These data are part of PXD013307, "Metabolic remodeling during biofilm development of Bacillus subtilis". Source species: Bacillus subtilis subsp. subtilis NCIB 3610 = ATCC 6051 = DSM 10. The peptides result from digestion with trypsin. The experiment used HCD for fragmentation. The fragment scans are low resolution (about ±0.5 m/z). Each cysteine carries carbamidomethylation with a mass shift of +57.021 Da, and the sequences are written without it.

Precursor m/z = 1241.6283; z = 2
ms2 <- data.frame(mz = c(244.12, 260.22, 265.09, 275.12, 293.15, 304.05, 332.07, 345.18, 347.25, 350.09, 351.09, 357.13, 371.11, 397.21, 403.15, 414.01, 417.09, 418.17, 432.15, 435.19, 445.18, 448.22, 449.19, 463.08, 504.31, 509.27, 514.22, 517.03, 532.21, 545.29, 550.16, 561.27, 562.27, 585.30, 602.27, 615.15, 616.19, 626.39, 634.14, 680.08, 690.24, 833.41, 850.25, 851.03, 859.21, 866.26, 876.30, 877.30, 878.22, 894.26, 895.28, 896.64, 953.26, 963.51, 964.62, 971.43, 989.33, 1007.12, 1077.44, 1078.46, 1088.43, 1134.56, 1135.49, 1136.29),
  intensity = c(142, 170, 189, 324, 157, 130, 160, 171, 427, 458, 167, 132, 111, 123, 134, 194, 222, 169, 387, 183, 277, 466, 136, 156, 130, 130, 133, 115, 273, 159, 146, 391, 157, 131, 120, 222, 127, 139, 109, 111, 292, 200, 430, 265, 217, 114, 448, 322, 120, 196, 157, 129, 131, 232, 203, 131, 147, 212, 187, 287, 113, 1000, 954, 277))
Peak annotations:
260.22 → y2
347.25 → y3
448.22 → y4
561.27 → y5
690.24 → y6
850.25 → y7
963.51 → y8
1077.44 → y9
1134.56 → y10
293.15 → b2
350.09 → b3
463.08 → b4
550.16 → b5
894.26 → b8
833.41 → y7-NH3
275.12 → b2-H2O
332.07 → b3-H2O
445.18 → b4-H2O
532.21 → b5-H2O
876.30 → b8-H2O
989.33 → b9-H2O
1088.43 → b10-H2O
265.09 → a2
435.19 → a4
866.26 → a8
1078.46 → a10
449.19 → y4 M+1
562.27 → y5 M+1
877.30 → b8-H2O M+1
Call: EYGLSTNEIVELGNLCELTSLK [secure, 99%]
Molecular formula: C107H176N26O39S
Monoisotopic mass: 2481.2309 Da
Precursor error: +4.5 ppm
Explained intensity: 55%
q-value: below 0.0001
Species: Bacillus subtilis
Neutral mass: 2481.242 Da
Order taken from the database: E1-Y2, T6-E8, I9-L12, L21-K22